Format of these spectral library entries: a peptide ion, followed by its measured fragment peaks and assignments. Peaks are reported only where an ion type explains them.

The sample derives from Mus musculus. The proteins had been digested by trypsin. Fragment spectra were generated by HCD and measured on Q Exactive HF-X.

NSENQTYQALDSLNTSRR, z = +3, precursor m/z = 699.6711
<peaks>
174.087 [29] <a2>
175.119 [28] <y1>
184.072 [8] <b2-H2O>
185.056 [12] <b2-NH3>
189.087 [8] <internal TS>
202.082 [37] <b2>
217.082 [11] <internal SE>
243.108 [9] <internal NQ>
313.114 [17] <b3-H2O>
314.095 [10] <b3-NH3>
331.125 [19] <b3>
417.233 [34] <y7++>
428.140 [5] <b4-NH3>
445.166 [5] <b4>
474.746 [8] <y8++>
531.290 [12] <y9++>
566.808 [31] <y10++>
630.837 [38] <y11++>
712.368 [85] <y12++>
762.892 [99] <y13++>
818.411 [29] <y14-NH3++>
826.921 [44] <y14++>
883.942 [100] <y15++>
948.466 [59] <y16++>
1044.534 [5] <y9-NH3>
1115.587 [7] <y10-NH3>
1406.697 [2] <y12-NH3>
</peaks>
Est. probability: 99%

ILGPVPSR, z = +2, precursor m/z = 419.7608
<peaks>
70.066 [15] <immonium P>
72.081 [9] <immonium V>
86.097 [100] <immonium L/I>
175.119 [14] <y1>
199.181 [41] <a2>
227.176 [11] <b2>
254.149 [3] <internal GPV>
278.166 [5] <y5++>
306.677 [1] <y6++>
342.177 [6] <y3-NH3>
359.203 [19] <y3>
458.272 [3] <y4>
555.324 [7] <y5>
612.346 [44] <y6>
725.429 [6] <y7>
</peaks>
Est. probability: 99%

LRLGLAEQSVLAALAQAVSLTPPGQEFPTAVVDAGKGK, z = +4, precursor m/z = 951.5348
<peaks>
271.140 [3] <internal AQA>
283.142 [2] <internal PGQ>
299.173 [4] <internal QAV>
302.172 [2] <internal SLT>
313.188 [2] <internal LAQ>
327.204 [2] <internal AALA>
380.194 [3] <internal PPGQ>
384.225 [2] <internal ALAQ>
389.252 [3] <y4>
460.289 [9] <y5>
475.773 [2] <b9-H2O++>
525.308 [4] <b10-H2O++>
534.317 [4] <b10++>
575.314 [6] <y6>
626.377 [9] <b12++>
661.895 [14] <b13++>
674.389 [6] <y7>
718.440 [5] <b14++>
753.452 [3] <b7>
773.448 [3] <y8>
849.448 [100] <y17++>
899.970 [19] <y18++>
1042.594 [14] <y11>
1049.562 [9] <y21++>
1067.616 [10] <b10>
1180.708 [5] <b11>
1189.646 [6] <y12>
1251.734 [6] <b12>
1318.707 [5] <y13>
1322.779 [13] <b13>
1435.870 [7] <b14>
1446.754 [2] <y14>
1503.775 [3] <y15>
1506.903 [8] <b15>
1600.850 [9] <y16>
1697.889 [22] <y17>
1798.925 [3] <y18>
1999.052 [2] <y20>
</peaks>
Est. probability: 99%

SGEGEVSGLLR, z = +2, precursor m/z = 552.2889
<peaks>
84.045 [16] <immonium E-H2O>
86.097 [40] <immonium L/I>
102.055 [53] <immonium E>
145.061 [66] <b2>
171.113 [58] <internal GL>
175.119 [29] <y1>
187.072 [44] <internal GE>
244.092 [10] <internal GEG>
256.093 [9] <b3-H2O>
274.103 [35] <b3>
298.104 [11] <internal EGE-H2O>
313.113 [6] <b4-H2O>
316.114 [7] <internal EGE>
331.124 [8] <b4>
442.157 [9] <b5-H2O>
458.309 [26] <y4>
460.167 [12] <b5>
545.341 [100] <y5>
644.410 [75] <y6>
773.450 [24] <y7>
812.462 [4] <y8-H2O>
813.452 [3] <y8-NH3>
830.472 [88] <y8>
959.507 [8] <y9>
</peaks>
Est. probability: 99%